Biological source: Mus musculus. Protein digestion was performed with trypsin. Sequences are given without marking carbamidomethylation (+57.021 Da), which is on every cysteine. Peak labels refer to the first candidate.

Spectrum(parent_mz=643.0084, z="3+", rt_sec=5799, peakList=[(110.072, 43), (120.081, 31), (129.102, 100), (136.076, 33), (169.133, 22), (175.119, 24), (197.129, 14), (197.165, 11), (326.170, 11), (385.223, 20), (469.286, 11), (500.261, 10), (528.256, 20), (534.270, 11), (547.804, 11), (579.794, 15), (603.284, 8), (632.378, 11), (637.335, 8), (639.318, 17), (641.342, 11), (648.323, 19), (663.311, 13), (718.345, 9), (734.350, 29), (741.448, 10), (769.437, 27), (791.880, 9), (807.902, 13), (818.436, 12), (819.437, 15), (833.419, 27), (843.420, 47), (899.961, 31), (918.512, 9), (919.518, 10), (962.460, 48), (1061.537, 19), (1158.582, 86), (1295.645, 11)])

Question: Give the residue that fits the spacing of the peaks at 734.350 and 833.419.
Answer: The two peaks differ by 99.069; this matches valine (V), residue mass 99.068.

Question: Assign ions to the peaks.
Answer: 175.119 y1, 534.270 y4, 663.311 y5, 734.350 y6, 833.419 y7, 962.460 y8, 1061.537 y9, 1158.582 y10, 579.794 y10 2+, 1295.645 y11, 648.323 y11 2+, 807.902 y14 2+, 843.420 y15 2+, 899.961 y16 2+, 632.378 b6, 769.437 b7, 385.223 b7 2+, 547.804 b10 2+, 639.318 y11-H2O 2+, 637.335 precursor-NH3 3+, 169.133 int(PV-CO), 197.129 int(PV), 326.170 int(PVE), 110.072 immonium H, 136.076 immonium Y

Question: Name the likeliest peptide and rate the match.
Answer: KLAYGVHPVEVAEEVMR
Estimated confidence: 0.99

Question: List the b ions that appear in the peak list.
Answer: b6, b7 and b10.

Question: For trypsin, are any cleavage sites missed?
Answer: 1 missed, following K1.